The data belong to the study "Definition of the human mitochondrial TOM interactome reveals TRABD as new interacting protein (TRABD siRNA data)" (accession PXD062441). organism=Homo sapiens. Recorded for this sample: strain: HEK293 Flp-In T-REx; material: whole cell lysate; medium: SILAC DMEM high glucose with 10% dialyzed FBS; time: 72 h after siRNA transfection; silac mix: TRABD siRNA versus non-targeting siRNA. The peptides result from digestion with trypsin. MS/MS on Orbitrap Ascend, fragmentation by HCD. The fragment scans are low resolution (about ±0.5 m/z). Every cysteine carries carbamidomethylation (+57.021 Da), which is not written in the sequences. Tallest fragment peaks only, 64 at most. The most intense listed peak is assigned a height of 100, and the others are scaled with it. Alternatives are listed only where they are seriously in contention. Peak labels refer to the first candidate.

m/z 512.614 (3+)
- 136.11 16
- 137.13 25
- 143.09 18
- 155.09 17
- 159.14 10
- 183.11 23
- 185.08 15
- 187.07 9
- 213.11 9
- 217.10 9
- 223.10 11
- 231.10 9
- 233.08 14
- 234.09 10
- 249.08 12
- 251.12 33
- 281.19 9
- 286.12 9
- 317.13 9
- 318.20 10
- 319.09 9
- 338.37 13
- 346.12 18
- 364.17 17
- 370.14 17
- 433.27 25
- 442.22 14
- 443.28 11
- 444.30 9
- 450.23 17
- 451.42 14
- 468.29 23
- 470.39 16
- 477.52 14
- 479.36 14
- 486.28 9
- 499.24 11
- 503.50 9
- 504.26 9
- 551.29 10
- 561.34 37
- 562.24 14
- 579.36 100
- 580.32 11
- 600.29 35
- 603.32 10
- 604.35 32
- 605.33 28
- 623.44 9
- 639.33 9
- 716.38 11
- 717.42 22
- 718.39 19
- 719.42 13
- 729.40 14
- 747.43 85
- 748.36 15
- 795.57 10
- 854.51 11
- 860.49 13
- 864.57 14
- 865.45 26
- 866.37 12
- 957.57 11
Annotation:
m/z 155.09: y1 +K[Label:13C(6)15N(2)]
m/z 370.14: y3 +SQ
m/z 499.24: y4 +E
m/z 600.29: y5 +T
m/z 747.43: y6 +F
m/z 860.49: y7 +L
m/z 957.57: y8 +P
m/z 479.36: y8 2+
m/z 251.12: b2 +HL
m/z 364.17: b3 +L
m/z 579.36: b5 +SQ
m/z 137.13: y1-H2O
m/z 233.08: b2-H2O
m/z 433.27: b4-H2O
m/z 561.34: b5-H2O
m/z 223.10: a2
m/z 551.29: a5
m/z 580.32: b5 iso1
m/z 748.36: y6 iso1
Peptide candidates:
1) HLLSQPLFTESQK[Label:13C(6)15N(2)] | high, 99%
Mods: a heavy SILAC label on K13
Elemental formula: C63[13C]6H110N16[15N]2O21
Intensity explained: 45%
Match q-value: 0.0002
Protein: ATP-dependent RNA helicase DDX24 (DDX24, Q9GZR7)
Residues: 794-806
Precursor neutral mass: 1534.820 Da